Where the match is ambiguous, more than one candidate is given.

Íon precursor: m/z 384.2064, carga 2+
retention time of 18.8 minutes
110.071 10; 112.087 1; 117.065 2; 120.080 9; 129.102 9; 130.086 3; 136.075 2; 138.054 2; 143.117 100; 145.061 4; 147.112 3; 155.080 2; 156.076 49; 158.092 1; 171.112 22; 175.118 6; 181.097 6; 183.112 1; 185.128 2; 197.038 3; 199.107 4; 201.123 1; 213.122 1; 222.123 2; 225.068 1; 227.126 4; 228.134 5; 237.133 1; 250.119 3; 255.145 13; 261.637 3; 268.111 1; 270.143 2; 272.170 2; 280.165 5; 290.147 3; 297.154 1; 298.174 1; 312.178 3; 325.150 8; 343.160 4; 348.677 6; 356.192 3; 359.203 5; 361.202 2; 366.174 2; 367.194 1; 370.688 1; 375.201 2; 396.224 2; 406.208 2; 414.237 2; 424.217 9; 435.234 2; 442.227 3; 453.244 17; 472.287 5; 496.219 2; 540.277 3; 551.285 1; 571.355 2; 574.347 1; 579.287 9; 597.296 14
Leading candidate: GLGSPTVH
Estimated confidence: very high
Could also be: none found
Theoretical neutral mass: 766.3974 Da
Precursor mass error: +1.2 ppm
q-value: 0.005
Organism: Homo sapiens
Peptide ends: one end was not made by the enzyme
Order not fixed by the main ion series: G1-L2
What each peak is: 143.117 a2; 156.076 y1; 171.112 b2; 453.244 y4; 597.296 y6; 255.145 y2; 110.071 H immonium; 579.287 y6-18; 181.097 int(PT-18); 228.134 b3; 280.165 int(PTV-18); 227.126 y4(2+); 199.107 int(PT); 343.160 int(GSPT); 145.061 int(GS); 356.192 y3; 540.277 y5; 290.147 y6-18(2+); 261.637 y5-18(2+); 435.234 y4-18; 375.201 precursor-18(2+); 117.065 int(GS-28); 201.123 int(TV); 237.133 y2-18; 298.174 int(PTV); 297.154 b4-18; 183.112 int(TV-18)

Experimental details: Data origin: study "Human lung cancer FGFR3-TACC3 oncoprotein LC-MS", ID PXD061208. Derived from Homo sapiens. The sample: strain: A549; material: cell lysate immunoprecipitate; genotype: FGFR3 overexpression; extract: anti-FLAG immunoprecipitation. Digested with trypsin. Instrument used: Orbitrap Exploris 480. Fragmentation used: HCD.